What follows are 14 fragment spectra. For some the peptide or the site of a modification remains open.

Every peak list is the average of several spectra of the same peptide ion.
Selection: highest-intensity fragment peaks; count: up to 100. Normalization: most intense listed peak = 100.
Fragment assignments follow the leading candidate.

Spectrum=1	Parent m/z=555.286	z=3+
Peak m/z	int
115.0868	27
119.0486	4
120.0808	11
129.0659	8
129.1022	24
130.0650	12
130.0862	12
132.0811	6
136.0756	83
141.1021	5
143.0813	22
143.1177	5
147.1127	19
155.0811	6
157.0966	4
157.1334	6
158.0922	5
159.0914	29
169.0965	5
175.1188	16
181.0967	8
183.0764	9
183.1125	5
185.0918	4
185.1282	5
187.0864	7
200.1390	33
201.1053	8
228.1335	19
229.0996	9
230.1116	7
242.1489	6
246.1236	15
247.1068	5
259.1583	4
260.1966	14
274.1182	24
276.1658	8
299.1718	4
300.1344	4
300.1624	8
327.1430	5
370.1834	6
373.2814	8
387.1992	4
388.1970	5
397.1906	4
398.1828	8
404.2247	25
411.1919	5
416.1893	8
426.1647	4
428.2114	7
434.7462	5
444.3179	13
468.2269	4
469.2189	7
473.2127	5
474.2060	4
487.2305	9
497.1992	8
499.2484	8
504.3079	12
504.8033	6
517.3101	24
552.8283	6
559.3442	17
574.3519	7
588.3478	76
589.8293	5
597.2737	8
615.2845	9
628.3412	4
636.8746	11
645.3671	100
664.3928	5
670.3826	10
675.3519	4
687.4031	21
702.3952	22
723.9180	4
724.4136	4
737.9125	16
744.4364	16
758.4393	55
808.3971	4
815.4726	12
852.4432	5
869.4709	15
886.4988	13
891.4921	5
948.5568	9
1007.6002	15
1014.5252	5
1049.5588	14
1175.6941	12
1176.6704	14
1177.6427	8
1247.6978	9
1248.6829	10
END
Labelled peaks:
147.1127  y1 +K
260.1966  y2 +I
373.2814  y3 +L
444.3179  y4 +A
559.3442  y5 +D
687.4031  y6 +Q
758.4393  y7 +A
886.4988  y8 +Q
1049.5588  y9 +Y
143.0813  b2 +AA
230.1116  b3 +S
416.1893  b4 +W
487.2305  b5 +A
615.2845  b6 +Q
129.1022  y1-H2O
130.0862  y1-NH3
670.3826  y6-NH3
869.4709  y8-NH3
434.7462  y8-H2O 2+
398.1828  b4-H2O
469.2189  b5-H2O
597.2737  b6-H2O
115.0868  a2
388.1970  a4
428.2114  int. QDAL
473.2127  int. SWAQ
136.0756  Imm-Y
159.0914  Imm-W
Peptide: AASWAQYQAQDALIK [0.99]
Mods: none
Matched intensity: 38%
Order not shown by the fragments: none

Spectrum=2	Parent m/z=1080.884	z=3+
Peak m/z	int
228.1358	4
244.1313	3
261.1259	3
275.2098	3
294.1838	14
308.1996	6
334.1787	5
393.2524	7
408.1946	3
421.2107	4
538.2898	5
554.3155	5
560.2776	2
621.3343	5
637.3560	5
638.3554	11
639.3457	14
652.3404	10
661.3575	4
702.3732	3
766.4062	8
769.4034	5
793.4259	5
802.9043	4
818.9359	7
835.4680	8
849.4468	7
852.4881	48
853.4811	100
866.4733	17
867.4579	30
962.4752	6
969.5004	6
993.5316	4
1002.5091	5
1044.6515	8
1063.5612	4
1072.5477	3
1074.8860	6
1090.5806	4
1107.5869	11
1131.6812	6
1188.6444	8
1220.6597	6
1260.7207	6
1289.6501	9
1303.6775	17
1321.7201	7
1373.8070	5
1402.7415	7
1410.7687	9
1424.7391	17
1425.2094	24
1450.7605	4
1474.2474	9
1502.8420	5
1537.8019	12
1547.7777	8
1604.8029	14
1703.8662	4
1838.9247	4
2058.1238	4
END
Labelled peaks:
294.1838  y2 +FK
393.2524  y3 +V
793.4259  y6 +RED
1107.5869  y9 +NSI
1321.7201  y11 +TI
661.3575  y11 2+
1450.7605  y12 +E
1537.8019  y13 +S
769.4034  y13 2+
818.9359  y14 2+ +V
1838.9247  y16 +SD
969.5004  y17 2+ +V
962.4752  b8
1188.6444  b10 +LL
1303.6775  b11 +D
652.3404  b11 2+
1402.7415  b12 +V
1604.8029  b14 +SD
802.9043  b14 2+
1703.8662  b15 +V
1474.2474  b26 2+
1547.7777  b27 2+ +F
1074.8860  prec-H2O 3+
228.1358  int. IN
Peptide: AIYSQRNELLDVSDVSETINSIREDVFK [0.99]
Mods: none
Matched intensity: 31%
Order not shown by the fragments: A1-E8, S13-D14, T18-I19, N20-I22, R23-D25

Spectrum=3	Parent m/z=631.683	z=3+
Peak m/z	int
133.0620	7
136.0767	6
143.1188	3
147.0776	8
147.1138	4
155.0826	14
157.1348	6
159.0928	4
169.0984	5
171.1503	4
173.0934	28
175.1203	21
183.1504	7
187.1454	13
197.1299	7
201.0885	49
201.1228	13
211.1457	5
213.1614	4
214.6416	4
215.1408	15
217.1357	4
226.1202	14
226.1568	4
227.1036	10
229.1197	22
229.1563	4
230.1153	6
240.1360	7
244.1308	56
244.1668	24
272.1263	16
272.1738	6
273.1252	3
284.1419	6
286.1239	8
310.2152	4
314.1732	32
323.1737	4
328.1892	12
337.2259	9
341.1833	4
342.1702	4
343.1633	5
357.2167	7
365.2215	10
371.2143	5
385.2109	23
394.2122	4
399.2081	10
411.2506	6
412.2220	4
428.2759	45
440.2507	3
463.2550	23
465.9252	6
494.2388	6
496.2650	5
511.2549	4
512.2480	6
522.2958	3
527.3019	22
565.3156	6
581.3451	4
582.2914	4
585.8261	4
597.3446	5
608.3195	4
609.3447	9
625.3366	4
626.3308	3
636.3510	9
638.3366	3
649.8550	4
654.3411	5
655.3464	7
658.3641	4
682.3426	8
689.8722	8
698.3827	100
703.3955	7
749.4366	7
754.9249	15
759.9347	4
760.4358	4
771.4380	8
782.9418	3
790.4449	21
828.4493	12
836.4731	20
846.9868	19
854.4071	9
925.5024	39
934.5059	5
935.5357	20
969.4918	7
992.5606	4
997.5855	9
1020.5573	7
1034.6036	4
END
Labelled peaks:
175.1203  y1 +R
428.2759  y3 +PR
214.6416  y3 2+
585.8261  y9 2+
649.8550  y10 2+ +Q
698.3827  y11 2+ +P
754.9249  y12 2+ +I
790.4449  y13 2+ +A
527.3019  y13 3+
846.9868  y14 2+ +L
201.0885  b2 +AE
314.1732  b3 +L
385.2109  b4 +A
411.2506  y3-NH3
689.8722  y11-NH3 2+
173.0934  a2
357.2167  a4
343.1633  int. LND
440.2507  int. PQLT
626.3308  int. PQLTW
159.0928  Imm-W
Peptide: AELAIPQLTWLNDPRR [0.99]
Mods: none
Matched intensity: 39%
Order not shown by the fragments: A1-E2, L8-D13, P14-R15

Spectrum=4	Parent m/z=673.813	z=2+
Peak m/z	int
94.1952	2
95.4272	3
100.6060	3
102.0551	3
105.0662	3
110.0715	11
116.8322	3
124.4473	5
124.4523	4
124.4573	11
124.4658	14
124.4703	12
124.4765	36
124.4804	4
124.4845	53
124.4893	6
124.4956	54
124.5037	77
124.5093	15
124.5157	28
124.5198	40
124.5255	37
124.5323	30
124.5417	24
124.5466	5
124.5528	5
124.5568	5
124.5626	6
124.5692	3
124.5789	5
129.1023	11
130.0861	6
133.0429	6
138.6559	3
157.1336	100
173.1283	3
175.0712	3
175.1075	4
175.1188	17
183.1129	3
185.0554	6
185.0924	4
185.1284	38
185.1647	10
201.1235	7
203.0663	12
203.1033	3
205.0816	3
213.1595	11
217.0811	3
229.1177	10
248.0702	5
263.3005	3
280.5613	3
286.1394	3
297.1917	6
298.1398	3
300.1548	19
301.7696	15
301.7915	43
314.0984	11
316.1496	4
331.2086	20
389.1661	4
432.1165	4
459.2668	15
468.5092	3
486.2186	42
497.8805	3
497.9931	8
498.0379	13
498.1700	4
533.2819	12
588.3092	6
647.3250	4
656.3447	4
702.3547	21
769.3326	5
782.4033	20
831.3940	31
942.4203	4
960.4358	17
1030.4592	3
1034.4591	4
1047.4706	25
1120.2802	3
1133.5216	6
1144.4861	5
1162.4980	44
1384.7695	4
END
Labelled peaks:
175.1188  y1 +R
331.2086  y3 +GV
459.2668  y4 +Q
588.3092  y5 +E
702.3547  y6 +N
831.3940  y7 +E
960.4358  y8 +E
1047.4706  y9 +S
1162.4980  y10 +D
185.1284  b2 +AL
300.1548  b3 +D
942.4203  y8-H2O
1144.4861  y10-H2O
157.1336  a2
298.1398  int. LDS-H2O
316.1496  int. LDS
102.0551  Imm-E
Peptide: ALDSEENEQGVR [0.99]
Mods: none
Matched intensity: 31%
Order not shown by the fragments: A1-L2, G10-V11

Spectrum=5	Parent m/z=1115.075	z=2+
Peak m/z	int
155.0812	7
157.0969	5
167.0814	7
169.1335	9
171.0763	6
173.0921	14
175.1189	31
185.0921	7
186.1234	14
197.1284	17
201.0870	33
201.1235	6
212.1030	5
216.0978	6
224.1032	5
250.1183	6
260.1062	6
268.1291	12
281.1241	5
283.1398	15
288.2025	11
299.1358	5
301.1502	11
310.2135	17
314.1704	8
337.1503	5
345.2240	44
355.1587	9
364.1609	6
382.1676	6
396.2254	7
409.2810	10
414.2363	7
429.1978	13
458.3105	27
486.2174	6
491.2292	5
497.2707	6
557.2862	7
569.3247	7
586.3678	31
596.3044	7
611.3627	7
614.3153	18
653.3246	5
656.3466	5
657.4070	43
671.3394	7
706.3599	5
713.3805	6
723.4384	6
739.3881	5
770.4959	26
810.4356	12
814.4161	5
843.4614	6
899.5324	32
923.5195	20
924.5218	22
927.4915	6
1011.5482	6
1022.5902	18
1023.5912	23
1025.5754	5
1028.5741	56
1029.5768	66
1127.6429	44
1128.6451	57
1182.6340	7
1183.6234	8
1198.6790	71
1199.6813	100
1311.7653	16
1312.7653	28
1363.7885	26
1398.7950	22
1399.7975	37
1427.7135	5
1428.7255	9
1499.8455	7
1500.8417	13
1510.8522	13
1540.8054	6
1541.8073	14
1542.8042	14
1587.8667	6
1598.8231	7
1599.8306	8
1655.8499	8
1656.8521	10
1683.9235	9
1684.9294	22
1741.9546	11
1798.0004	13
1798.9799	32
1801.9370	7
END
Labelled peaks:
201.0870  b2 +AE
314.1704  b3 +L
429.1978  b4 +D
486.2174  b5 +G
614.3153  b6 +K
810.4356  b8 +PV
923.5195  b9 +I
1022.5902  b10 +V
1427.7135  b14
1540.8054  b15 +I
671.3394  y8-H2O
596.3044  b6-H2O
173.0921  a2
924.5218  b9 isotope
Peptide: AELDGKPVIVC(cam)STGIGGPSTSIA [0.90]
Mods: carbamidomethylation on C11
Matched intensity: 12%
Order not shown by the fragments: A1-E2, P7-V8, C11-G14, G16-A23

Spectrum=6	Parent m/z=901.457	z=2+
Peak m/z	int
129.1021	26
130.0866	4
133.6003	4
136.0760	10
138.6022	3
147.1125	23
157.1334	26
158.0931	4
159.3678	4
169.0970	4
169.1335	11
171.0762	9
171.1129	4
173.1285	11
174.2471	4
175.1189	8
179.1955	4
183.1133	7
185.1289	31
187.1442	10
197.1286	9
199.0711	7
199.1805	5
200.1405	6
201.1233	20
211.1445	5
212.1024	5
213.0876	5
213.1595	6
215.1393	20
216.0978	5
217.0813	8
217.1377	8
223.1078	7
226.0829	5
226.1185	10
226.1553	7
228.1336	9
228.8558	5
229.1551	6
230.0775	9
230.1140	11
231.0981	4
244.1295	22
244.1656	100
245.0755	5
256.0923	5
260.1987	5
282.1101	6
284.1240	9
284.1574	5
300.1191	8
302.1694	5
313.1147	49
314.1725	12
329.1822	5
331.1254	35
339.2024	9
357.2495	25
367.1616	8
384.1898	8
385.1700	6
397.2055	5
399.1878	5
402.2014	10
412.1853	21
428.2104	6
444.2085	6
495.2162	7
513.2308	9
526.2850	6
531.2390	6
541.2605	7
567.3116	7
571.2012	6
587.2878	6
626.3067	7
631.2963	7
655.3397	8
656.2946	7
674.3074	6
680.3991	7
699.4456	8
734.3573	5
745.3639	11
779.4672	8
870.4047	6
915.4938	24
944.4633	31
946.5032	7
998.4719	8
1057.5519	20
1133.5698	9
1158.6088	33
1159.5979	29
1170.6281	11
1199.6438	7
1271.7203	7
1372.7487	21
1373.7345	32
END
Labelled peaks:
147.1125  y1 +K
244.1656  y2 +P
357.2495  y3 +L
745.3639  y7
185.1289  b2 +AL
314.1725  b3 +E
631.2963  b6 +STE
1057.5519  b10
129.1021  y1-H2O
130.0866  y1-NH3
226.1553  y2-H2O
526.2850  y5-NH3
157.1334  a2
397.2055  int. ADLP
Peptide: ALESTELLAEN(deam)SADLPK [0.90]
Mods: deamidation on N11
Matched intensity: 27%
Order not shown by the fragments: A1-L2, S4-E6, L7-E10, N11-D14
Apparently also in the isolation window: GGDTVTLNETDLTQIPK (2+, m/z 901.46): b3 230.0775, b4 331.1254, b6 531.2390, y6 699.4456, y10 1158.6088, y12 1372.7487

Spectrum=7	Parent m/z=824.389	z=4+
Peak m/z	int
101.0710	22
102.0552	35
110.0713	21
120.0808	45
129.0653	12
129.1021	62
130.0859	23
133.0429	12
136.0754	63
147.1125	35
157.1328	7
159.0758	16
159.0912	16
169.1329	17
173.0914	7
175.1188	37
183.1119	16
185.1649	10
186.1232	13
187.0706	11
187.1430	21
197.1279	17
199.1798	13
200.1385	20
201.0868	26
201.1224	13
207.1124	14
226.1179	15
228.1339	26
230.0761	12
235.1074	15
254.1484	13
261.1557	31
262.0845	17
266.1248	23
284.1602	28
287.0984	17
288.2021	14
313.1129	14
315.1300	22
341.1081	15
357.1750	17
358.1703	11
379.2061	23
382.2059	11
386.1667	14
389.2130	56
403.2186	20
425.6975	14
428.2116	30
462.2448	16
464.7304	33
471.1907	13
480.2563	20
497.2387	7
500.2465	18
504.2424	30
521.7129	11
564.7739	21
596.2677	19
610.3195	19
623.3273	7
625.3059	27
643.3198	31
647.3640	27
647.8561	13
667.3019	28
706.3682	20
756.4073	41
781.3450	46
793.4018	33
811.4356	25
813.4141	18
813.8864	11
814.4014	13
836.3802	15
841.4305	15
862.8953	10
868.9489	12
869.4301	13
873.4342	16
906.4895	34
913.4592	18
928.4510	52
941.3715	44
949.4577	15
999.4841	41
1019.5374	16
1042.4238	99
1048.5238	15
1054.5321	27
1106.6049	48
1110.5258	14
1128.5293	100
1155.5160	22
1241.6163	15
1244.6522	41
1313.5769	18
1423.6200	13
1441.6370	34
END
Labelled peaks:
147.1125  y1 +K
261.1557  y2 +N
389.2130  y4 +GA
504.2424  y5 +D
667.3019  y6 +Y
781.3450  y7 +N
941.3715  y8 +C(cam)
471.1907  y8 2+
1042.4238  y9 +T
521.7129  y9 2+
1155.5160  y10 +I
1313.5769  y12 +GT
1441.6370  y14 +GA
129.0653  b2 +AG
266.1248  b3 +H
379.2061  b4 +L
480.2563  b5 +T
643.3198  b6 +Y
756.4073  b7 +L
813.4141  b8 +G
928.4510  b9 +D
464.7304  b9 2+
999.4841  b10 +A
500.2465  b10 2+
1128.5293  b11 +E
564.7739  b11 2+
1241.6163  b12 +I
813.8864  b16 2+
129.1021  y1-H2O
130.0859  y1-NH3
1423.6200  y14-H2O
462.2448  b5-H2O
625.3059  b6-H2O
1110.5258  b11-H2O
101.0710  a2
159.0758  int. GT
173.0914  int. AE-CO
187.0706  int. DA
200.1385  int. NI-CO
201.0868  int. AE
228.1339  int. NI
230.0761  int. DN
262.0845  int. TC(cam)
287.0984  int. GDN
357.1750  int. LGDA
386.1667  int. GDNV
102.0552  Imm-E
110.0713  Imm-H
133.0429  Imm-C(cam)
136.0754  Imm-Y
814.4014  b16 2+ isotope
Peptide: AGHLTYLGDAEIGDNVNIGAGTITC(cam)NYDGANK [0.99]
Mods: carbamidomethylation on C25
Matched intensity: 61%
Order not shown by the fragments: A1-G2, G13-V16, N17-I18, G19-A20, G21-T22, G29-A30

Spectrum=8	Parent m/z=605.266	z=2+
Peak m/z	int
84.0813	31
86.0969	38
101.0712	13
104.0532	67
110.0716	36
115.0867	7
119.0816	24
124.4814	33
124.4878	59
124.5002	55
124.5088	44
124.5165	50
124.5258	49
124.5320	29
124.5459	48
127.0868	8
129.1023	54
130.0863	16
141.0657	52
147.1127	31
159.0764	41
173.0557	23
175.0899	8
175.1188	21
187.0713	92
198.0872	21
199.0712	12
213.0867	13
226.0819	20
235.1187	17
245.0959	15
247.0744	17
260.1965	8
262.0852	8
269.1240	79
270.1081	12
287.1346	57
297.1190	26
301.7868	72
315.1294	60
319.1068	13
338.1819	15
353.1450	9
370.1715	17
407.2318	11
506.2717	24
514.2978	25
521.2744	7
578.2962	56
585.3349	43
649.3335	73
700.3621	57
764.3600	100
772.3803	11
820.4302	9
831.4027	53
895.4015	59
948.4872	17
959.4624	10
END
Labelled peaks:
147.1127  y1 +K
260.1965  y2 +L
407.2318  y3 +M(ox)
521.2744  y4 +N
578.2962  y5 +G
649.3335  y6 +A
764.3600  y7 +D
895.4015  y8 +M
187.0713  b2 +AD
315.1294  b4 +GA
129.1023  y1-H2O
130.0863  y1-NH3
514.2978  y5-CH4SO
585.3349  y6-CH4SO
700.3621  y7-CH4SO
831.4027  y8-CH4SO
959.4624  y10-CH4SO
226.0819  b3-H2O
297.1190  b4-H2O
159.0764  a2
287.1346  a4
319.1068  int. GNM(ox)
84.0813  Imm-K-NH3
86.0969  Imm-L/I
104.0532  Imm-M
Peptide: ADGAMDAGNM(ox)LK [0.99]
Mods: oxidation on M10
Matched intensity: 53%
Order not shown by the fragments: A1-D2, G3-A4

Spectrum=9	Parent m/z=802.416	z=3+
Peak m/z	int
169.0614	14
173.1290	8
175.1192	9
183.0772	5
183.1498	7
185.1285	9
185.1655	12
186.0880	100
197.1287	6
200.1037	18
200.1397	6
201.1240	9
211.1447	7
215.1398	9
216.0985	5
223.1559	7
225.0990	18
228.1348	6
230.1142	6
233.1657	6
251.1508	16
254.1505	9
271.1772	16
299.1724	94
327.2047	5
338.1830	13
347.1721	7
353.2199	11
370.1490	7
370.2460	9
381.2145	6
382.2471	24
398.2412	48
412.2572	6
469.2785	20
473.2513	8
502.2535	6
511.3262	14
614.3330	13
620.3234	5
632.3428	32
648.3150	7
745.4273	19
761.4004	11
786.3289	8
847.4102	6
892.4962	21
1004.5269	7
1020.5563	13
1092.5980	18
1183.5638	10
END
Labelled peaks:
382.2471  y3 +HLI
469.2785  y4 +S
632.3428  y5 +Y
745.4273  y6 +I
892.4962  y7 +F
1020.5563  y8 +Q
186.0880  b2 +AN
299.1724  b3 +I
398.2412  b4 +V
511.3262  b5 +I
614.3330  y5-H2O
169.0614  b2-NH3
381.2145  b4-NH3
1183.5638  b12-H2O
271.1772  a3
370.2460  a4
173.1290  int. SI-CO
185.1285  int. IA
200.1037  int. AQ
200.1397  int. NI-CO
201.1240  int. SI
216.0985  int. NT
223.1559  int. HL-CO
225.0990  int. SH
228.1348  int. NI
251.1508  int. HL
327.2047  int. NIV
338.1830  int. SHL
347.1721  int. AQF
Peptide: ANIVIGDNTTDSIAQFIYSHLI [0.90]
Mods: none
Matched intensity: 77%
Order not shown by the fragments: A1-N2, G6-A14, H20-I22

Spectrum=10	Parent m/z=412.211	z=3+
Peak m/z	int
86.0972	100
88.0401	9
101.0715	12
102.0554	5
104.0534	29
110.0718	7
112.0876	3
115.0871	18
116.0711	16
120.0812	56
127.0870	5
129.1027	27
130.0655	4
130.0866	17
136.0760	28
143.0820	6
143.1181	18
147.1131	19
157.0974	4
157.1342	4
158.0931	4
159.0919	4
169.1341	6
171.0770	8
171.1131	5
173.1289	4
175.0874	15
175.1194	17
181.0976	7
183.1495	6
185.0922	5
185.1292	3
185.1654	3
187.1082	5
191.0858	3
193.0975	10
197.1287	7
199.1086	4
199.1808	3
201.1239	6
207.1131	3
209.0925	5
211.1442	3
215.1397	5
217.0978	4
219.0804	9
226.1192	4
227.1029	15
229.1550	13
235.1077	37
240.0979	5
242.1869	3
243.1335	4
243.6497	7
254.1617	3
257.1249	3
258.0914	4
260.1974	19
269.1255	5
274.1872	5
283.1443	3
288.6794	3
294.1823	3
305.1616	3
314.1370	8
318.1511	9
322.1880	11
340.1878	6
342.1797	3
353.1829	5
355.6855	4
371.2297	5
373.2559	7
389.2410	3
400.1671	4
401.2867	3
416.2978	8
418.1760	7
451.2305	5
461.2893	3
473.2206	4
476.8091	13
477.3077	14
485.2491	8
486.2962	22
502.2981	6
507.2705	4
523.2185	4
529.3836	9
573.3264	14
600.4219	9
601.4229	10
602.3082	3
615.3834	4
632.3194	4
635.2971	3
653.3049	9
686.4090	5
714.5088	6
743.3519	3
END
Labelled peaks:
147.1131  y1 +K
260.1974  y2 +L
389.2410  y3 +E
486.2962  y4 +P
243.6497  y4 2+
573.3264  y5 +S
686.4090  y6 +L
143.0820  b2 +AA
418.1760  b5 +MSG
129.1027  y1-H2O
130.0866  y1-NH3
242.1869  y2-H2O
371.2297  y3-H2O
400.1671  b5-H2O
115.0871  a2
314.1370  int. SPE
340.1878  int. PEL
86.0972  Imm-L/I
102.0554  Imm-E
104.0534  Imm-M
Peptide: AAMSGMLSPELK [0.99]
Mods: none
Matched intensity: 35%
Order not shown by the fragments: M3-G5

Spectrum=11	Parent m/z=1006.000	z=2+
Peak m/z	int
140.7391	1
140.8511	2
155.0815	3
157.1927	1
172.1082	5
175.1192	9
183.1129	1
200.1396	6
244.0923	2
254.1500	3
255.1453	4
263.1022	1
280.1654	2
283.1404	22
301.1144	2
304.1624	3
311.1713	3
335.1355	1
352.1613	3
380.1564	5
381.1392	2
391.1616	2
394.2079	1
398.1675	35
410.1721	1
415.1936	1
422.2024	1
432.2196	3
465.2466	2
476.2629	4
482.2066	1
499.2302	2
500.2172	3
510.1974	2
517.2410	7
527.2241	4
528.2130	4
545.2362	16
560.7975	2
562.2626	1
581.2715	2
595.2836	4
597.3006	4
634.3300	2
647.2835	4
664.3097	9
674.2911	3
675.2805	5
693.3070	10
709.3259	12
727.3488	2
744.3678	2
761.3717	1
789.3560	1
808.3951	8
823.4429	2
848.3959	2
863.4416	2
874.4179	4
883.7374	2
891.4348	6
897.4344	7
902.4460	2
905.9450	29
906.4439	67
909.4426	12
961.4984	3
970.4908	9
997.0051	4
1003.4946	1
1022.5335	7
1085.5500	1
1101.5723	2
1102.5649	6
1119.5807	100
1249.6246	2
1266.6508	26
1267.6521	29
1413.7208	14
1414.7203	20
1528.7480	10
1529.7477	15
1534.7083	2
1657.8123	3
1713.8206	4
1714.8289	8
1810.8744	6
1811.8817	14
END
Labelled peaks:
175.1192  y1 +R
304.1624  y2 +E
432.2196  y3 +Q
595.2836  y4 +Y
709.3259  y5 +N
808.3951  y6 +V
909.4426  y7 +T
1022.5335  y8 +L
1119.5807  y9 +P
1266.6508  y10 +F
1413.7208  y11 +F
1528.7480  y12 +D
1657.8123  y13 +Q(deam)
1714.8289  y14 +G
1811.8817  y15 +P
906.4439  y15 2+
970.4908  y16 2+ +K
200.1396  b2 +AK
1102.5649  b10
415.1936  y3-NH3
891.4348  y7-H2O
1101.5723  y9-H2O
1249.6246  y10-NH3
897.4344  y15-H2O 2+
183.1129  b2-NH3
280.1654  b3-NH3
465.2466  b5-H2O
727.3488  b7-H2O
874.4179  b8-H2O
1085.5500  b10-NH3
997.0051  prec-H2O 2+
155.0815  int. PG
263.1022  int. DF
410.1721  int. DFF
1267.6521  y10 isotope
1414.7203  y11 isotope
1529.7477  y12 isotope
Peptide: AKPGQ(deam)DFFPLTVNYQER [0.98]
Mods: deamidation on Q5
Matched intensity: 64%
Order not shown by the fragments: none

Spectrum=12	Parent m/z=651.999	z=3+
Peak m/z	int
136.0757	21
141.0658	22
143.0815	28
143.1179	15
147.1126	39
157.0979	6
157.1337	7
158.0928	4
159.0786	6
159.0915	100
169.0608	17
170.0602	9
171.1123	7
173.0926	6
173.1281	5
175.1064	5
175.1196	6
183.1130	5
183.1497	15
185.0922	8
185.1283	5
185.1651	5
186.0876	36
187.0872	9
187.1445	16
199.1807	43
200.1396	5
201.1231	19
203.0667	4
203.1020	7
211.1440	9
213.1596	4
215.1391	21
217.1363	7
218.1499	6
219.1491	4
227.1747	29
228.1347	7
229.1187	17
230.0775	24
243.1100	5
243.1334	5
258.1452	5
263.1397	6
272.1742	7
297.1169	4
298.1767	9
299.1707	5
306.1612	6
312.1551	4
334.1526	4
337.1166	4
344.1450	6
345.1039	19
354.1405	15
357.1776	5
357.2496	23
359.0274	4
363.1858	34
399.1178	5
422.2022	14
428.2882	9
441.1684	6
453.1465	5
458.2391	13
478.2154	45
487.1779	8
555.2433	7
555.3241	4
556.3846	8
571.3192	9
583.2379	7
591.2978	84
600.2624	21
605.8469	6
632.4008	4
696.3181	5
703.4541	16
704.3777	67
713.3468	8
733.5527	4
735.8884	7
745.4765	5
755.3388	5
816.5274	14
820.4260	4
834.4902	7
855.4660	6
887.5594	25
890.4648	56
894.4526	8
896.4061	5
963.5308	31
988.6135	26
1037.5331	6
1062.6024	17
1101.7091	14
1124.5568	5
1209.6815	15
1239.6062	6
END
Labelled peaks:
147.1126  y1 +K
357.2496  y3 +PI
428.2882  y4 +A
556.3846  y5 +K
703.4541  y6 +F
834.4902  y7 +M
963.5308  y8 +E
1062.6024  y9 +V
1209.6815  y10 +F
820.4260  y14 2+
169.0608  b2-H2O
297.1169  b3-H2O
354.1405  b4-H2O
755.3388  b13-NH3 2+
159.0786  a2
Peptide: AN(deam)QGIMEFVEMFKAPIK [0.80] or ANQ(deam)GIMEFVEMFKAPIK [0.20]
These differ only in where the modification sits.

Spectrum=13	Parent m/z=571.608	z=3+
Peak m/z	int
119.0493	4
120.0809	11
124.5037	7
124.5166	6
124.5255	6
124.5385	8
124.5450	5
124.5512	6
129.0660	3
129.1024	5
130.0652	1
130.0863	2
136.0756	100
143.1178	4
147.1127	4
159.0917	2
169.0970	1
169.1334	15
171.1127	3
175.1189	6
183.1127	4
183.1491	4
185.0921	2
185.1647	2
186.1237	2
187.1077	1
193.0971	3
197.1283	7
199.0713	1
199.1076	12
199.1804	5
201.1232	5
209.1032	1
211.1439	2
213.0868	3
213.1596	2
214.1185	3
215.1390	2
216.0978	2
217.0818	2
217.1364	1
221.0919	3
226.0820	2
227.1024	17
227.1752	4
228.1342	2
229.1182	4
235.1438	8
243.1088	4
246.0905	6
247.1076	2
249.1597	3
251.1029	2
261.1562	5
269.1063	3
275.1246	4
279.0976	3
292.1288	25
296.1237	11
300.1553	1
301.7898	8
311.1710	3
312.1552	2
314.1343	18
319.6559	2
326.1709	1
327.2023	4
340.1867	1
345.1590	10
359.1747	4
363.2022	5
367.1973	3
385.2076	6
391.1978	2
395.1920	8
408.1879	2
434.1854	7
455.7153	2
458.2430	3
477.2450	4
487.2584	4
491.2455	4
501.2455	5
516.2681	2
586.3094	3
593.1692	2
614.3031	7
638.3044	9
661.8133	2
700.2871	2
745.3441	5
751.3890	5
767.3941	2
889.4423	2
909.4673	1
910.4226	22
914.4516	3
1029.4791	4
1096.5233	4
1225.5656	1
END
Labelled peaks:
434.1854  y3 +HMF
700.2871  y5 +EH
910.4226  y7 +PL
455.7153  y7 2+
1096.5233  y9 +SV
1225.5656  y10 +E
661.8133  y11 2+ +P
129.0660  b2 +AG
292.1288  b3 +Y
391.1978  b4 +V
363.2022  a4
296.1237  int. PES-H2O
314.1343  int. PES
326.1709  int. VPE
340.1867  int. PLE
477.2450  int. PLEH
614.3031  int. PLEHH
745.3441  int. PLEHHM
120.0809  Imm-F
136.0756  Imm-Y
Peptide: AGYVPESVPLEHHMF [0.99]
Mods: none
Matched intensity: 42%
Order not shown by the fragments: A1-G2, S7-V8, P9-L10, E11-H12, H13-F15

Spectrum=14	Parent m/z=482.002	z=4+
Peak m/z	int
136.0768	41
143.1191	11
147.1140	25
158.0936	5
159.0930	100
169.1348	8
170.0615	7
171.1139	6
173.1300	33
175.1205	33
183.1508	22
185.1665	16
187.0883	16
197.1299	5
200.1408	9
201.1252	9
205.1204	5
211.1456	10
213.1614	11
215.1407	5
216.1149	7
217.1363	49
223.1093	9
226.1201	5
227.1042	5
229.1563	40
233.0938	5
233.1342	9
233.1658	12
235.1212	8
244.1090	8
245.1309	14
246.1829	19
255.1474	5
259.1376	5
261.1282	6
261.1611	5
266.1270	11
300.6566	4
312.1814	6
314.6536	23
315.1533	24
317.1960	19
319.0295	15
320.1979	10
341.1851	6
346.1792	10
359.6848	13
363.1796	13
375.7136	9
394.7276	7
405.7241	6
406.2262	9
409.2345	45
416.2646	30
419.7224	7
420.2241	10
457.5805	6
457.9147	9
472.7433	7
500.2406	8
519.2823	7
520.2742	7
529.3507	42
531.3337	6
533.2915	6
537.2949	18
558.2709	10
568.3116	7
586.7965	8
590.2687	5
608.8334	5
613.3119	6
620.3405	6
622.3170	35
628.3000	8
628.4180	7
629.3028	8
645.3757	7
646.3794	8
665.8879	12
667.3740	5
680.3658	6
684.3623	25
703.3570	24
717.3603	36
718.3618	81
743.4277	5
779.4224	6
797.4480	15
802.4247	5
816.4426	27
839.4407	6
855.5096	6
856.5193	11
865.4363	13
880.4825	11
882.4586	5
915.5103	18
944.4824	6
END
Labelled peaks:
175.1205  y1 +R
312.1814  y2 +H
409.2345  y3 +P
205.1204  y3 2+
537.2949  y4 +Q
684.3623  y5 +F
797.4480  y6 +L
944.4824  y7 +M(ox)
472.7433  y7 2+
882.4586  b8
158.0936  y1-NH3
519.2823  y4-H2O
520.2742  y4-NH3
880.4825  y7-CH4SO
865.4363  b8-NH3
341.1851  int. PDK
363.1796  int. QPH
568.3116  int. PDKNL
667.3740  int. PDKNLV
159.0930  Imm-W
Peptide: AGWPDKNLVM(ox)LFQPHR [0.99]
Mods: oxidation on M10
Matched intensity: 24%
Order not shown by the fragments: A1-L8

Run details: The sample was obtained from Escherichia coli. Fragmentation technique: HCD.